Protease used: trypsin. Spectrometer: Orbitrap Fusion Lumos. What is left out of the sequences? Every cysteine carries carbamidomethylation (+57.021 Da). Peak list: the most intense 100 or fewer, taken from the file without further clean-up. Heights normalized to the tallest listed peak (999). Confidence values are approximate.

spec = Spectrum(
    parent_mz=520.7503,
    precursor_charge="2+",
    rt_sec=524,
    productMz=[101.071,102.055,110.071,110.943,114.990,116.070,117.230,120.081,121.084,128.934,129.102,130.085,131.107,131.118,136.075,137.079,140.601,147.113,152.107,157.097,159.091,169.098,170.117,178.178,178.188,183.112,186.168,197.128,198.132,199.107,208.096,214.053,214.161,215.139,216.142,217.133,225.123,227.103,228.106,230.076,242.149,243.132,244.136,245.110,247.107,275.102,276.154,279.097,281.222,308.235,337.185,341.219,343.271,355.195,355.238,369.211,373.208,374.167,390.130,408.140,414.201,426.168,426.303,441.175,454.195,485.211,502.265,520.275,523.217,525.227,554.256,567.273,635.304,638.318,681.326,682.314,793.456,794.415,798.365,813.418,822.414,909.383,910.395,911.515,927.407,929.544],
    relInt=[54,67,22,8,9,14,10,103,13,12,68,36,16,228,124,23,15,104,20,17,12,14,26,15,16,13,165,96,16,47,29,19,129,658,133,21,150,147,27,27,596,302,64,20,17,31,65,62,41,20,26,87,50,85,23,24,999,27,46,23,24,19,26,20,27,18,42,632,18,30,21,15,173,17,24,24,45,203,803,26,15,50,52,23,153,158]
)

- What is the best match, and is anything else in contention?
  LEYDFPEK
Assignment confidence: 99%
Runners-up: none found

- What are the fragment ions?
  147.113 y1 +K
276.154 y2 +E
373.208 y3 +P
635.304 y5 +DF
798.365 y6 +Y
927.407 y7 +E
243.132 b2 +LE
129.102 y1-H2O
130.085 y1-NH3
355.195 y3-H2O
502.265 y4-H2O
225.123 b2-H2O
215.139 a2
199.107 internal-PE-CO
227.103 internal-PE
279.097 internal-YD
390.130 internal-EYD-H2O
408.140 internal-EYD
426.168 internal-YDF
523.217 internal-YDFP
102.055 Imm-E
120.081 Imm-F
136.075 Imm-Y
121.084 Imm-F M+1
137.079 Imm-Y M+1
216.142 a2 M+1
228.106 internal-PE M+1
244.136 b2 M+1